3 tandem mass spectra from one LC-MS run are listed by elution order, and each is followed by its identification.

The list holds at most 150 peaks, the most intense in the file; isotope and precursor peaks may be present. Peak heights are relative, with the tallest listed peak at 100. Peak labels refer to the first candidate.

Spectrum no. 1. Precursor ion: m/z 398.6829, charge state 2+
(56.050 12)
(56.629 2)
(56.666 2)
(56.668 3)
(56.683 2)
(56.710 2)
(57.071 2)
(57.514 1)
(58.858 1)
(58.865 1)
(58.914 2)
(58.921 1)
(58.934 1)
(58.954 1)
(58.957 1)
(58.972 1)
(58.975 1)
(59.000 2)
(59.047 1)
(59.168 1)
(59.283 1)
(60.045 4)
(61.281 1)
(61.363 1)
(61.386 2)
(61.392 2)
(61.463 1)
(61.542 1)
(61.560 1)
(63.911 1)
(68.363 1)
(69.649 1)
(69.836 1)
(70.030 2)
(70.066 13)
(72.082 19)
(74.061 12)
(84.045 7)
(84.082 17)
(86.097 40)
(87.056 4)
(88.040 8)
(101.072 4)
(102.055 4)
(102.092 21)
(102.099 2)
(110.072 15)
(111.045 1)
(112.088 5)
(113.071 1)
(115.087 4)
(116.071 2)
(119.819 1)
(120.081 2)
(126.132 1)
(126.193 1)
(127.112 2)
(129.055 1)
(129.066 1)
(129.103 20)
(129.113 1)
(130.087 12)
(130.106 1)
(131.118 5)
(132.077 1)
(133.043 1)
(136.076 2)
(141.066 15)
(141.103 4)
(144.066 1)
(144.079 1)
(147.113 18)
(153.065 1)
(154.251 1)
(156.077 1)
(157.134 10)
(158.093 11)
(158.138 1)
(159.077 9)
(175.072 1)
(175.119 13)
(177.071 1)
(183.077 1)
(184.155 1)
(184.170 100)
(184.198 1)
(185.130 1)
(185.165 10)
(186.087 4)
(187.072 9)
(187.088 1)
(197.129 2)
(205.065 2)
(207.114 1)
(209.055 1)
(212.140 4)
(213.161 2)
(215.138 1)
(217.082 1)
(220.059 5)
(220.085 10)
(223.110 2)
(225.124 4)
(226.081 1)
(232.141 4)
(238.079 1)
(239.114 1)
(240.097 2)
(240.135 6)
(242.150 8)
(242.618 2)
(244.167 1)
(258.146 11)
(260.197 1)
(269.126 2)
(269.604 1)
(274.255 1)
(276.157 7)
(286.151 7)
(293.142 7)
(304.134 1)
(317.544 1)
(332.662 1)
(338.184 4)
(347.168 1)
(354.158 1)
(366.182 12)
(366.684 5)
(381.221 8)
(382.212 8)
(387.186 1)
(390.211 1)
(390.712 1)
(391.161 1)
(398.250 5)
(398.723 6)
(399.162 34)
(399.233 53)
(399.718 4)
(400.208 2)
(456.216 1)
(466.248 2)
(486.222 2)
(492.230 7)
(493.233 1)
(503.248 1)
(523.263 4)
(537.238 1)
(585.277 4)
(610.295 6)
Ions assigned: 175.119 [y1], 338.184 [y2], 466.248 [y3], 523.263 [y4], 610.295 [y5], 187.072 [b2], 158.093 [y1-NH3], 354.158 [y6-H2O 2+], 159.077 [a2], 60.045 [Imm-S], 84.045 [Imm-Q-NH3], 88.040 [Imm-D], 101.072 [Imm-Q], 112.088 [Imm-R-NH3], 129.113 [Imm-R], 136.076 [Imm-Y]
Shortlist:
#1 ADSGQYR - 90%

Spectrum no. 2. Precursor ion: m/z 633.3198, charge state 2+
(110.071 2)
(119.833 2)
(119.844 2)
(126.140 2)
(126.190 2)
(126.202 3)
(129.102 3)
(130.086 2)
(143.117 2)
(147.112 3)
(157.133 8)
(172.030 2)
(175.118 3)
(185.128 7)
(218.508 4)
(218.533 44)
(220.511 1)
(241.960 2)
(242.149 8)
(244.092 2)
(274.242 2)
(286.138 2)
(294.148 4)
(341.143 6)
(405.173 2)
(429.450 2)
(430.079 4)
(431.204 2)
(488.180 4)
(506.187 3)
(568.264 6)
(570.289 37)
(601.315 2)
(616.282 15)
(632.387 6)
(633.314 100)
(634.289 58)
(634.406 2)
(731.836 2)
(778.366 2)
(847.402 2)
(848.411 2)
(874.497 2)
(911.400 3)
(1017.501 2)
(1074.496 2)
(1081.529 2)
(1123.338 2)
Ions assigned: 147.112 [y1], 431.204 [y3], 568.264 [y4], 911.400 [y7], 185.128 [b2], 242.149 [b3], 129.102 [y1-H2O], 130.086 [y1-NH3], 778.366 [y6-H2O], 847.402 [y7-CH4SO], 1017.501 [y9-CH4SO], 157.133 [a2], 601.315 [parent-CH4SO 2+], 633.314 [parent 2+], 286.138 [internal-GLD], 110.071 [Imm-H], 848.411 [y7-CH4SO 13C]
Shortlist:
#1 LAGLDLDHM[Oxidation]HK - 98%

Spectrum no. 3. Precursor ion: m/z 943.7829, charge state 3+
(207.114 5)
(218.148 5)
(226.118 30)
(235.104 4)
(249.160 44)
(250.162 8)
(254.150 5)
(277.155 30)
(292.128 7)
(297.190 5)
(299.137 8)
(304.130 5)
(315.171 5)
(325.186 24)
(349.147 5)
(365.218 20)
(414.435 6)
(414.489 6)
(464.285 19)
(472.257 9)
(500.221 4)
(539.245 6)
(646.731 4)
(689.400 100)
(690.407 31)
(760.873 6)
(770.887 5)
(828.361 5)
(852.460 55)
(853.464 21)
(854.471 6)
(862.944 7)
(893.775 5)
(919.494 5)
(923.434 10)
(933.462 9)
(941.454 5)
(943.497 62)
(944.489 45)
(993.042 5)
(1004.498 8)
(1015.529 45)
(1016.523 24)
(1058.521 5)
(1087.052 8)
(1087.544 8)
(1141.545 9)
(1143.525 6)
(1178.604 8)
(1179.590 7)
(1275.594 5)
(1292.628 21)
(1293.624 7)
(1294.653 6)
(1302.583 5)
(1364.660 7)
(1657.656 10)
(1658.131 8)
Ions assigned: 218.148 [y2], 365.218 [y3], 464.285 [y4], 689.400 [y6], 852.460 [y7], 1015.529 [y8], 1178.604 [y9], 1292.628 [y10], 277.155 [b2], 539.245 [b4], 828.361 [b7], 941.454 [b8], 1275.594 [y10-NH3], 923.434 [b8-H2O], 1302.583 [b11-NH3], 249.160 [a2], 226.118 [internal-PQ], 292.128 [internal-YQ], 325.186 [internal-PQV], 472.257 [internal-PQVF], 250.162 [a2 13C], 690.407 [y6 13C], 853.464 [y7 13C], 854.471 [y7 13C2], 1293.624 [y10 13C]
Shortlist:
#1 LYFDMGTLYQSFANYYYPQVFAK - 99%

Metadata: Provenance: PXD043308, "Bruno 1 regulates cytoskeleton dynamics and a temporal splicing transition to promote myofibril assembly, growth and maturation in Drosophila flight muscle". Organism: Drosophila melanogaster. Proteolysis was carried out with trypsin. The instrument was Q Exactive HF, and the fragmentation method was HCD.